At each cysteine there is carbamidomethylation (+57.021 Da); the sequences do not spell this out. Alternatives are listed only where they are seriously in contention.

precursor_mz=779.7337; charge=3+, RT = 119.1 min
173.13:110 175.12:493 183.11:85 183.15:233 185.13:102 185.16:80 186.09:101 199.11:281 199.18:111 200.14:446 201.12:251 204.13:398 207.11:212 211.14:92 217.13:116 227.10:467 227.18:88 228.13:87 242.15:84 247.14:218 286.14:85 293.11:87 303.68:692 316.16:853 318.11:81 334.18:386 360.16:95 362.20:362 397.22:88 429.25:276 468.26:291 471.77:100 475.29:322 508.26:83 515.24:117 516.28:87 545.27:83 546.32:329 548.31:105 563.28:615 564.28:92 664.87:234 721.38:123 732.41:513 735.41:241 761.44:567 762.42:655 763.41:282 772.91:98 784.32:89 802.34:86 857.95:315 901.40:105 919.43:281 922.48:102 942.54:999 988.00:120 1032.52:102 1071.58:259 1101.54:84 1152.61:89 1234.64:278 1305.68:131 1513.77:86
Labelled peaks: 204.13: y2; 362.20: y4; 475.29: y5; 546.32: y6; 732.41: y7; 942.54: y9; 471.77: y9(2+); 1071.58: y10; 1234.64: y11; 1305.68: y12; 515.24: b5; 919.43: b9; 1032.52: b10; 802.34: b8-H2O; 901.40: b9-H2O; 242.15: internal AIG; 397.22: internal PIW; 468.26: internal PIWA
Proposed peptide: SAEQVSSMVIAYEPIWAIGTGK
Match probability: 0.99
Modifications: none
Share of listed intensity explained: 32%
Bonds covered: 11 of 21
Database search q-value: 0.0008
Protein's organism: Streptococcus mutans
Measured neutral mass: 2336.179 Da
Order not shown by the fragments: S1-V5, S6-V9, P14-I15, G19-T20, G21-K22

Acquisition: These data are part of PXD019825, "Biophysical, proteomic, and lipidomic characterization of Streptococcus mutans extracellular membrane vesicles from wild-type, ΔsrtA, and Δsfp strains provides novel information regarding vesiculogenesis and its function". The specimen is from Streptococcus mutans serotype C. Conditions of this sample: material: cytoplasmic membrane; medium: Terleckyj defined medium; genotype: wild type. For digestion, trypsin was used. Acquired on Q Exactive HF.